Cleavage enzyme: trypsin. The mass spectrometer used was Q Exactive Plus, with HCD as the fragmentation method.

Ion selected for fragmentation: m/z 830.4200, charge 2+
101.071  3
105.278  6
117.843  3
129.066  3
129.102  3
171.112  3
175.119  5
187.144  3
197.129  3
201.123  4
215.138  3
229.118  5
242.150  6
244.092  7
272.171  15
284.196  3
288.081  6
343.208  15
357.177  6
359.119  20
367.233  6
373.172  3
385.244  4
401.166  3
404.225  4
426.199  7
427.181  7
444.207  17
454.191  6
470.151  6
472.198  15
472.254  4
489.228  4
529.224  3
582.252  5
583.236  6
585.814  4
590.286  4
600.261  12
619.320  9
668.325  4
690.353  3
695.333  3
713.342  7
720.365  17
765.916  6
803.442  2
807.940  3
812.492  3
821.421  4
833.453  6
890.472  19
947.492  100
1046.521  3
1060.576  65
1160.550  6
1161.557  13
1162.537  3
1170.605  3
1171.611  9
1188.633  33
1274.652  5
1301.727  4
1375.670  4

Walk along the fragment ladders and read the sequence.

At charge 2+, a precursor m/z of 830.4200 gives a neutral mass of 1658.825 Da.

y series from the C-terminal end, starting value H2O + H+ (19.018):
y1 175.119: +156.101 = R
y2 272.171: +97.052 = P
y3 343.208: +71.037 = A
y4 472.254: +129.046 = E
y5 619.320: +147.066 = F
y6 720.365: +101.045 = T
y7 833.453: +113.088 = L/I
y8 890.472: +57.019 = G
y9 947.492: +57.020 = G
y10 1060.576: +113.084 = L/I
y11 1188.633: +128.057 = Q
y12 1301.727: +113.094 = L/I
From the final y ion to the whole peptide (MH+): 358.11 = a stretch of undetermined residues

The b ladder begins at 1.007 (a proton) and is read from the N-terminus:
b? 129.066: +128.059 = a gap that could be Q, or A + G
b? 244.092: +115.026 = D
b? 359.119: +115.027 = D
b? 472.198: +113.079 = L/I
b? 600.261: +128.063 = Q
b? 713.342: +113.081 = L/I

Partial sequence: <128.059>DDLQLGGLTFEAPR. L is written for L/I.

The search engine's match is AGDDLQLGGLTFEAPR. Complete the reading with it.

128.059 = AG (calculated 128.059)
Whole peptide: calculated 1658.826 Da, measured 1658.825.

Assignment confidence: 0.99
Fragment ions: 947.492 y9 | 1060.576 y10 | 1188.633 y11 | 359.119 b4 | 890.472 y8 | 720.365 y6 | 444.207 a5 | 343.208 y3 | 472.198 b5 | 272.171 y2 | 600.261 b6 | 619.320 y5 | 1171.611 y11-NH3 | 713.342 b7 | 244.092 b3 | 454.191 b5-H2O | 288.081 internal GDD | 833.453 y7 | 242.150 internal LQ | 357.177 internal DLQ | 583.236 b6-NH3 | 582.252 b6-H2O | 175.119 y1 | 229.118 internal DL | 1301.727 y12 | 201.123 internal DL-CO | 472.254 y4 | 821.421 precursor-H2O 2+ | 585.814 y11-H2O 2+ | 401.166 internal GDDL | 197.129 internal LT-H2O | 695.333 b7-H2O | 171.112 internal LG | 187.144 internal LT-CO | 101.071 a2 | 129.066 b2 | 215.138 internal LT